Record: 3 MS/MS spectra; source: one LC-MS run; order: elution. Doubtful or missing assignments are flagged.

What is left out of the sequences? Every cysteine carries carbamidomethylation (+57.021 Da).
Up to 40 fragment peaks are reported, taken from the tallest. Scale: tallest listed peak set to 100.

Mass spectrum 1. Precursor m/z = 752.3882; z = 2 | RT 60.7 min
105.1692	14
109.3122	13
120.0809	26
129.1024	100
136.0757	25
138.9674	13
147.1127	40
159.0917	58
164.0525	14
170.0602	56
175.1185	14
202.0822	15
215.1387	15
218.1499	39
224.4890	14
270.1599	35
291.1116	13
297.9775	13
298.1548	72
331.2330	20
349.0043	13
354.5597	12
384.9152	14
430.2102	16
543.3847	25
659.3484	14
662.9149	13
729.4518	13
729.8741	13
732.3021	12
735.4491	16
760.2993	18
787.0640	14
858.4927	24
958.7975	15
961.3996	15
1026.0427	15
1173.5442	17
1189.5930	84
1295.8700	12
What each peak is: nothing assigned
Rank 1: not identified

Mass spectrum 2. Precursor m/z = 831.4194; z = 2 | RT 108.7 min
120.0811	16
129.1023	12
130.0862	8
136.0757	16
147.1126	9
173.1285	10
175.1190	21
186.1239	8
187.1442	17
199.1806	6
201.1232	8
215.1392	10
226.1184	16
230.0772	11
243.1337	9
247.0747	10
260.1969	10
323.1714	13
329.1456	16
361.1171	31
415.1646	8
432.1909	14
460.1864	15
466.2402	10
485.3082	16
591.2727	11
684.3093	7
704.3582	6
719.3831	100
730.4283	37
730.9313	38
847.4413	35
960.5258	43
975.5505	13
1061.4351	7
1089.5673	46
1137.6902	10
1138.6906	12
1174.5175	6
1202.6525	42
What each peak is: nothing assigned
Rank 1: not identified

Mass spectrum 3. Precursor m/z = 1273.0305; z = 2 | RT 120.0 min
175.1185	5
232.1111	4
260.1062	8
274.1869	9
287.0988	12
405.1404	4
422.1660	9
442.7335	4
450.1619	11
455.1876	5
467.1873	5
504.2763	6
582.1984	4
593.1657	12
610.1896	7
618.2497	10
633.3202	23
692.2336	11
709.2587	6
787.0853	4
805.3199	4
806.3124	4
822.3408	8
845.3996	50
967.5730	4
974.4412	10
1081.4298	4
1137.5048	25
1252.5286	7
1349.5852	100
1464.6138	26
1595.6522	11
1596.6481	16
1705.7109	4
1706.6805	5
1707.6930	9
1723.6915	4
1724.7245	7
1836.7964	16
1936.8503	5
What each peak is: nothing assigned
Rank 1: no reliable match

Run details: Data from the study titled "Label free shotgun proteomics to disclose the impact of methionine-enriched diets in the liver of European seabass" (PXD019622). organism=Dicentrarchus labrax. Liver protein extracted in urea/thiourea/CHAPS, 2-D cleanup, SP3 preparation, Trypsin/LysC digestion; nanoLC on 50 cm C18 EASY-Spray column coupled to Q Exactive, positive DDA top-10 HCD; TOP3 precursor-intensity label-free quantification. Experimental condition: material: liver; time: 85 days of feeding. Proteins were proteolysed with trypsin. The measurements were made on Q Exactive.